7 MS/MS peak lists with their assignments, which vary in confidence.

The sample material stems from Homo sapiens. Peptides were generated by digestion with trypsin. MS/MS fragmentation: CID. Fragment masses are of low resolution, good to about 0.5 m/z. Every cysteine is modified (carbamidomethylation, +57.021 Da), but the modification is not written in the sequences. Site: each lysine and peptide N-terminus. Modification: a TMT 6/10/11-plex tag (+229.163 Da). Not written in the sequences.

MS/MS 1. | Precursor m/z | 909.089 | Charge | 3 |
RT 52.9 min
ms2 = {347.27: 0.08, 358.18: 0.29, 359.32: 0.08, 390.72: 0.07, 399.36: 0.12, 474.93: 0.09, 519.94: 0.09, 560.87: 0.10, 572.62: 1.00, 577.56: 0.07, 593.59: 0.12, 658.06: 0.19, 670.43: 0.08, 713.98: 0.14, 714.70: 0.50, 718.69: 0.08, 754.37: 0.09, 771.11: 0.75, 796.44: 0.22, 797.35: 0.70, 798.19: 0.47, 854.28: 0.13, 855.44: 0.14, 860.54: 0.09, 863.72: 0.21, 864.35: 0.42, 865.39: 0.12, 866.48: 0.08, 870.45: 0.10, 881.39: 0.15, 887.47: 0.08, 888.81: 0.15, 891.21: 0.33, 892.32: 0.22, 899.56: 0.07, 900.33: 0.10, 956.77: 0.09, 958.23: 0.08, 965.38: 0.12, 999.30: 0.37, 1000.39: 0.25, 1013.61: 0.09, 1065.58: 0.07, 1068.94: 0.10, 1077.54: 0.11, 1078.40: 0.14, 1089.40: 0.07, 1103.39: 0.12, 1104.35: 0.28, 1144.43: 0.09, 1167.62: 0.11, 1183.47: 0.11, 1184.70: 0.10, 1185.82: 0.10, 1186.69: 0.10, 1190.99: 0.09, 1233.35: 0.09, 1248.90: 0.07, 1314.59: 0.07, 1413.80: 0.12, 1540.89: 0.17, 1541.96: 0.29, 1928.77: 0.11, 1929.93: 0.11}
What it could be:
#1 QPPDSGPMCDLLWSDPQPQN(+0.98)GR (confidence 85%)
#2 QPPDSGPMCDLLWSDPQPQ(+0.98)NGR (confidence 5%)
The doubt is over which residue is modified.
Modified residues: deamidation on N20
Cleavages seen: 11 of 21
Order not fixed by the main ion series: P2-S5, P7-D10, S14-D15, P18-Q19, N20-R22
Peaks accounted for (top candidate): 572.62 = y5, 771.11 = b12 2+, 797.35 = y7, 714.70 = b11 2+, 798.19 = y7 isotope, 864.35 = b13 2+, 999.30 = y9, 358.18 = b1, 1000.39 = y9 isotope, 1540.89 = b12, 1078.40 = y19-H2O 2+, 399.36 = y7 2+, 965.38 = b15 2+, 1929.93 = b15 isotope, 1077.54 = b17 2+, 1167.62 = y10-H2O, 1928.77 = b15, 900.33 = y15-H2O 2+, 754.37 = b5, 1013.61 = b16 2+, 359.32 = b1 isotope, 347.27 = y3, 958.23 = y16 2+, 1314.59 = b10

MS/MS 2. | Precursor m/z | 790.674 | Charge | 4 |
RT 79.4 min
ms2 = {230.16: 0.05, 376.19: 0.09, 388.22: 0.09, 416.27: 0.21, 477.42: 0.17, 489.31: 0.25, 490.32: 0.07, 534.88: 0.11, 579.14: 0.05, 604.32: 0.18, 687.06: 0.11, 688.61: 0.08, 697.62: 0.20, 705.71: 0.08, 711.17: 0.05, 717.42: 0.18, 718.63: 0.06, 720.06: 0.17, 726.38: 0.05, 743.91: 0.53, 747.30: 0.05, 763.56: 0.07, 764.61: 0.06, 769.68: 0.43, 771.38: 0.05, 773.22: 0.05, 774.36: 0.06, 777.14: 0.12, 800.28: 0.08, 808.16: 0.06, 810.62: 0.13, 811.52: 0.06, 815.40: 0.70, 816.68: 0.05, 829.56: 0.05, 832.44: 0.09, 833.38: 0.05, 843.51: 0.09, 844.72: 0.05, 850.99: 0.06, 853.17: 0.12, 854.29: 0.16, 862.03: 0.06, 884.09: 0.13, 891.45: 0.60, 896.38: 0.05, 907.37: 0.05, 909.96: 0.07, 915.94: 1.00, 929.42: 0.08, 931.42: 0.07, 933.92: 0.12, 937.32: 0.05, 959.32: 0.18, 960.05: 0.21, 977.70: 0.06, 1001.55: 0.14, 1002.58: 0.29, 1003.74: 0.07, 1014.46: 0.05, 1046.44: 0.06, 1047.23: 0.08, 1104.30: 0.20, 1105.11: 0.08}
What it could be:
#1 WPPEDEISKPEVPEDVDLDLK + a sodium ion in place of a proton (+21.982 Da) (site open) (confidence 90%)
Peaks accounted for: 915.94 = y20 3+, 815.40 = y5-NH3, 769.68 = y16 3+, 489.31 = y2, 416.27 = b1, 697.62 = y10 2+, 604.32 = y3, 717.42 = y4, 854.29 = b5, 884.09 = b11 2+, 810.62 = y12 2+ or b10-H2O 2+, 933.92 = b12 2+, 534.88 = y7 2+, 832.44 = y5, 376.19 = y1, 388.22 = a1, 931.42 = y6, 490.32 = y2 isotope, 1046.44 = b14 2+, 833.38 = y5 isotope

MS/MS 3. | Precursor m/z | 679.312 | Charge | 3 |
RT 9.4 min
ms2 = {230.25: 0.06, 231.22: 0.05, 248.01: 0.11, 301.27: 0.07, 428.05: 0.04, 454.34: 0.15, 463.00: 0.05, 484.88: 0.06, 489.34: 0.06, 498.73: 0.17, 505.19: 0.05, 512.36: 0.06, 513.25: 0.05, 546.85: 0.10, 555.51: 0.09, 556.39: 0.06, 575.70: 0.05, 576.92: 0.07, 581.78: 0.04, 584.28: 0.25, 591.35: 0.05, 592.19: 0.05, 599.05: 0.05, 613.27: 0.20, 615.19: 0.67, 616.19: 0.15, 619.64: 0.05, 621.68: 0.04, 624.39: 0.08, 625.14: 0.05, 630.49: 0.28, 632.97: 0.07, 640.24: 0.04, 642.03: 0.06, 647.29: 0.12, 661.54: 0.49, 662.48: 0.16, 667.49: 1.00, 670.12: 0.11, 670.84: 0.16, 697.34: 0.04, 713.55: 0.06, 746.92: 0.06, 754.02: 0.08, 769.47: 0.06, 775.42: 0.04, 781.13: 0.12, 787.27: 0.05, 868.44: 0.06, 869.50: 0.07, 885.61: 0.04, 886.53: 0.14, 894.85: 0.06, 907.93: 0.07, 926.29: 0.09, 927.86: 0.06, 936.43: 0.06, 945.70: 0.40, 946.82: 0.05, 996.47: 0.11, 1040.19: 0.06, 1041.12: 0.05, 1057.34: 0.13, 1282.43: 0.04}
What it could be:
#1 APNTPASGANGDGSM(+15.99)SQTQ (confidence 90%)
Modified residues: oxidation on M15
Cleavages seen: 12 of 18
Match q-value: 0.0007
Specificity: one end was not made by the enzyme
Order not fixed by the main ion series: P2-N3, P5-S7, G8-A9, S14-M15, S16-Q17
Peaks accounted for: 661.54 = b13-H2O 2+, 945.70 = b18 2+, 584.28 = b11 2+, 613.27 = b4, 498.73 = b9 2+, 670.12 = b13 2+, 996.47 = b9, 248.01 = y2, 546.85 = b10-H2O 2+, 926.29 = y9, 555.51 = b10 2+, 301.27 = b1, 1040.19 = y10, 512.36 = b3, 868.44 = b7, 894.85 = b17 2+, 936.43 = b18-H2O 2+, 592.19 = y5-H2O, 1041.12 = y10 isotope, 787.27 = b15 2+, 1282.43 = b12, 697.34 = y6

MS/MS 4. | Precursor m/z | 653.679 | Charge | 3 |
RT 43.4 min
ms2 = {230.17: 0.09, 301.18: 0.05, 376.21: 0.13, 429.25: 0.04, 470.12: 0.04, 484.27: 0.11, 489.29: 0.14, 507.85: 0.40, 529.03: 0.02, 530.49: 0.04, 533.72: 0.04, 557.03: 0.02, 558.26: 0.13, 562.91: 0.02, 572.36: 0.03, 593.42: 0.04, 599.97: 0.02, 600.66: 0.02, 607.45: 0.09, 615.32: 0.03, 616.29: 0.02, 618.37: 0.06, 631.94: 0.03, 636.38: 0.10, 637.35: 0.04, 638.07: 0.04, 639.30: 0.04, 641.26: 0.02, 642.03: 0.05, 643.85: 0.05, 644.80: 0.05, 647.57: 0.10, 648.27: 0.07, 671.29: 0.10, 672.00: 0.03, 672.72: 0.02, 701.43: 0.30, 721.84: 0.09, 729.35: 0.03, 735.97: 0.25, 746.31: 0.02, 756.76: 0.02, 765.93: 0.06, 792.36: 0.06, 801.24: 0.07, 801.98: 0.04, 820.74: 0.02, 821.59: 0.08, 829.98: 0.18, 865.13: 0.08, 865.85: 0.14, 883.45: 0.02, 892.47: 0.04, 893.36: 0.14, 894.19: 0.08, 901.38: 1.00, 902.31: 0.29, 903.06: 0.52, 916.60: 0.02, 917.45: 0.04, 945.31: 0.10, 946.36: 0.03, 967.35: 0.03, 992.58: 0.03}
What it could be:
#1 AQEGGGSEVFQELK with a sodium ion in place of a proton (+21.982 Da) (unlocalised) (confidence 90%)
Peaks accounted for: 701.43 = y11 2+, 735.97 = b12 2+, 829.98 = y13 2+, 489.29 = y2, 893.36 = y5, 558.26 = b3, 376.21 = y1, 484.27 = b8 2+, 671.29 = b11 2+, 647.57 = prec-H2O 3+, 894.19 = y5 isotope, 618.37 = y3, 792.36 = b13 2+, 765.93 = y12 2+, 301.18 = b1, 533.72 = b9 2+, 429.25 = b2, 572.36 = y7 2+, 992.58 = y6, 967.35 = b8, 615.32 = b4, 746.31 = y4

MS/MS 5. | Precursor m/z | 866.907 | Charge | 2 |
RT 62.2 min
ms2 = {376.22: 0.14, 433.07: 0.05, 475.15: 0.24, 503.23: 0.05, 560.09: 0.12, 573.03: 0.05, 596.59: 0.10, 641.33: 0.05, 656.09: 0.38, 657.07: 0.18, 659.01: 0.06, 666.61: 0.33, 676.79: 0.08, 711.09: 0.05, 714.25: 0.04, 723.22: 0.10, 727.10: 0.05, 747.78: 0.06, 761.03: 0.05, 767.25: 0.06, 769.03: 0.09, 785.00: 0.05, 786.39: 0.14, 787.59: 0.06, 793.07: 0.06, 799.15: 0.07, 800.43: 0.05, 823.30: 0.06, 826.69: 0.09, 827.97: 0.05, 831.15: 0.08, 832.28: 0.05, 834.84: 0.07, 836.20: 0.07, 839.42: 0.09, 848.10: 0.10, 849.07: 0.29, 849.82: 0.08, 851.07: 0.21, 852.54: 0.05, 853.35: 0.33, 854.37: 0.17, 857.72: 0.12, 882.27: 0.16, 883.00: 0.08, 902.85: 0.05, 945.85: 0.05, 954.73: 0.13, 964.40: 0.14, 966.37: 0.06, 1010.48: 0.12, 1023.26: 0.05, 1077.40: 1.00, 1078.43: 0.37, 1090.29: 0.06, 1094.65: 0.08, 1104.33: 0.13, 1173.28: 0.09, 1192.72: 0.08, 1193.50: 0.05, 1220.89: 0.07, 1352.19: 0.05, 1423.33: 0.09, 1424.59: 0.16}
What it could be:
#1 SNEYQLIDCAQY (confidence 99%)
Modified residues: only the fixed ones
Cleavages seen: 5 of 11
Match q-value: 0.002
Specificity: one end was not made by the enzyme
Order not fixed by the main ion series: S1-E3, D8-Y12
Peaks accounted for: 1077.40 = b7, 656.09 = y5, 1078.43 = b7 isotope, 657.07 = y5 isotope, 882.27 = y7, 964.40 = b6, 1010.48 = y8, 560.09 = b3, 857.72 = prec-H2O 2+, 723.22 = b4, 1173.28 = y9, 823.30 = a5

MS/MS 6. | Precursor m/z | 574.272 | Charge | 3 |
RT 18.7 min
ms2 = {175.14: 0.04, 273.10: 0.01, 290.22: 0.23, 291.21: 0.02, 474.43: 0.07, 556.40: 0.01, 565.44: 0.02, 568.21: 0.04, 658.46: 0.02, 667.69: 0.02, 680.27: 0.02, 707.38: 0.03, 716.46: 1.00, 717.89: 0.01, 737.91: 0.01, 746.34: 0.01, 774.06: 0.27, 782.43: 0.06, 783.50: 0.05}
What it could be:
#1 LSSQEAASSFGDDR with a sodium ion in place of a proton (+21.982 Da); the site is not settled (confidence 40%)
Peaks accounted for: 716.46 = b12 2+, 774.06 = b13 2+ or b5, 290.22 = y2, 474.43 = y9 2+, 175.14 = y1, 568.21 = prec-H2O 3+, 707.38 = b12-H2O 2+

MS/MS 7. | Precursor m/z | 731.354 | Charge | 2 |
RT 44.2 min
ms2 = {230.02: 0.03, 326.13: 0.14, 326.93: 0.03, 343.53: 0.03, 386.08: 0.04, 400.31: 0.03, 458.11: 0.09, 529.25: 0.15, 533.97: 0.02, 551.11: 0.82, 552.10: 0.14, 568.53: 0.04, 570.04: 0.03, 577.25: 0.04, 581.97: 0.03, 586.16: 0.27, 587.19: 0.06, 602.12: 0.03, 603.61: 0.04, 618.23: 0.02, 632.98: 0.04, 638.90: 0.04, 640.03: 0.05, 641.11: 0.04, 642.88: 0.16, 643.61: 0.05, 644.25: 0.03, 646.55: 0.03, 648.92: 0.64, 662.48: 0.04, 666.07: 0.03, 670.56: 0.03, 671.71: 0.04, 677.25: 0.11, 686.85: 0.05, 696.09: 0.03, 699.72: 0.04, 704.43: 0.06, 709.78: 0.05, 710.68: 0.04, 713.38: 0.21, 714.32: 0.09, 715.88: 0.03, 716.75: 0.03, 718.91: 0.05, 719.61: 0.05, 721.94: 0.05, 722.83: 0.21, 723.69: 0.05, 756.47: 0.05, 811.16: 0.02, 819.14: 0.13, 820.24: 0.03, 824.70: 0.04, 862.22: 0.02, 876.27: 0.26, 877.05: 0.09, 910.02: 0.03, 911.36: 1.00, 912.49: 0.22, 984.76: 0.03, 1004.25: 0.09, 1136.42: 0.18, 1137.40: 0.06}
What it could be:
#1 DIQGPGNPQCF (confidence 99%)
Modified residues: only the fixed ones
Cleavages seen: 5 of 10
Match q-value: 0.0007
Specificity: one end was not made by the enzyme
Order not fixed by the main ion series: D1-I2, P5-N7, P8-Q9, C10-F11
Peaks accounted for: 911.36 = b7, 551.11 = y4, 586.16 = b3, 876.27 = y8, 912.49 = b7 isotope, 1136.42 = b9, 552.10 = y4 isotope, 326.13 = y2, 819.14 = y7, 1004.25 = y9, 458.11 = b2, 587.19 = b3 isotope, 1137.40 = b9 isotope, 820.24 = y7 isotope, 533.97 = y4-NH3